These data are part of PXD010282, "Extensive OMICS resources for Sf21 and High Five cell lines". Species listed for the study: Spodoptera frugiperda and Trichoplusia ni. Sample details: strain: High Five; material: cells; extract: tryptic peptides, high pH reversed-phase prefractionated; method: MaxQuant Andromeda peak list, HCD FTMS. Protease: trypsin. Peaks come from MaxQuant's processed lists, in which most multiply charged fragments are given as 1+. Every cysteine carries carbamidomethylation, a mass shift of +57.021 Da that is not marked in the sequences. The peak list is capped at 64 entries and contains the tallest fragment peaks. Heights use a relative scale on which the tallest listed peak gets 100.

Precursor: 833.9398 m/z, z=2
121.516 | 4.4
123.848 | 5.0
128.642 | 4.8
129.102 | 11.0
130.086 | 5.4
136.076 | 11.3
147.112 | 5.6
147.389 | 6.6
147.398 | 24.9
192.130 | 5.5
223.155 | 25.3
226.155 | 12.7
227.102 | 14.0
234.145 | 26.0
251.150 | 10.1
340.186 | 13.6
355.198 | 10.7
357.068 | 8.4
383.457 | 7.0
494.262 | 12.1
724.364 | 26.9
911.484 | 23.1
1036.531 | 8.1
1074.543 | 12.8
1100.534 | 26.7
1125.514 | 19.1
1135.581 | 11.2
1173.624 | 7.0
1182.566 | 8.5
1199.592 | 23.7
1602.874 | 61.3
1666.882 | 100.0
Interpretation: KPEIVSDAAYVM(ox)LSK 0.99
Mods: oxidation on M12; Theoretical neutral mass: 1665.8648 Da; Precursor error: +0.2 ppm; Share of listed intensity explained: 58%; Backbone bonds with an ion: 9 of 14; From protein: Hydroxysteroid dehydrogenase-like protein 2 (LOC113494723, A0A7E5VKX6); Protein positions: 221-235; Protein's organism: Trichoplusia ni; Observed mass: 1665.865 Da
Annotated peaks: y1 at 147.112 | y2 at 234.145 | y4 at 494.262 | y10 at 1100.534 | y11 at 1199.592 | b2 at 226.155 | b3 at 355.198 | b9 at 911.484 | b10 at 1074.543 | b11 at 1173.624 | y1-H2O at 129.102 | y1-NH3 at 130.086 | y10-CH4SO at 1036.531 | y11-NH3 at 1182.566 | prec at 1666.882 | internal-PEI at 340.186 | immonium Y at 136.076